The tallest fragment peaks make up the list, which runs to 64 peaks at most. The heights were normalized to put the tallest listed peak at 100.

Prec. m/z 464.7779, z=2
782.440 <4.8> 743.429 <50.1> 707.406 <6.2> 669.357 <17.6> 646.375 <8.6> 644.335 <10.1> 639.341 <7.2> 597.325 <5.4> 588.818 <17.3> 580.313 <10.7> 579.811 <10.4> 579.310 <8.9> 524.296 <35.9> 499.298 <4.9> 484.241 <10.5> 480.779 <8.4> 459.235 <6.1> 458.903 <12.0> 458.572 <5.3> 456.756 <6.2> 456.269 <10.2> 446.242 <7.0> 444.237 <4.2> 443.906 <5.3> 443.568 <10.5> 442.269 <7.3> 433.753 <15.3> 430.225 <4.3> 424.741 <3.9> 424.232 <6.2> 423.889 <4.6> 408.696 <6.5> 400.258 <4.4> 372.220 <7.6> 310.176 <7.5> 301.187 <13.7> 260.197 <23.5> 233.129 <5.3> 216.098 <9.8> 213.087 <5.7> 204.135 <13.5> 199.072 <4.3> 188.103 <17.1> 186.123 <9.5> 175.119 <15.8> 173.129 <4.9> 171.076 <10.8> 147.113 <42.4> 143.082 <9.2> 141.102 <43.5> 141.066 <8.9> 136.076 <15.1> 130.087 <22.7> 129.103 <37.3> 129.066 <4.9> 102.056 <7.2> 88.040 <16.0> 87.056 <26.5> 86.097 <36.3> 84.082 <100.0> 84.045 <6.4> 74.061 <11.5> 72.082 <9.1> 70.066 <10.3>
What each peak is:
m/z 147.113: y1 +K
m/z 260.197: y2 +I
m/z 646.375: y6
m/z 743.429: y7 +P
m/z 372.220: y7^2
m/z 669.357: b6
m/z 782.440: b7 +I
m/z 129.103: y1-18
m/z 130.087: y1-17
m/z 484.241: int. PGTVE
m/z 597.325: int. PGTVEI
m/z 70.066: P immonium
m/z 72.082: V immonium
m/z 74.061: T immonium
m/z 84.045: E-18 immonium
m/z 84.082: K-17 immonium
m/z 86.097: L/I immonium
m/z 102.056: E immonium
Suggested sequence: K(cam)PGTVEIK (confidence 50%); or (cam)-KPGTVEIK (confidence 40%)
Measured neutral mass: 927.541 Da

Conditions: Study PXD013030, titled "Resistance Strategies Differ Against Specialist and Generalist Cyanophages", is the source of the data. The sample: organism: Synechococcus; treatment: cyanophage infection. Digestion: trypsin. Instrument: Q Exactive; fragmentation: HCD.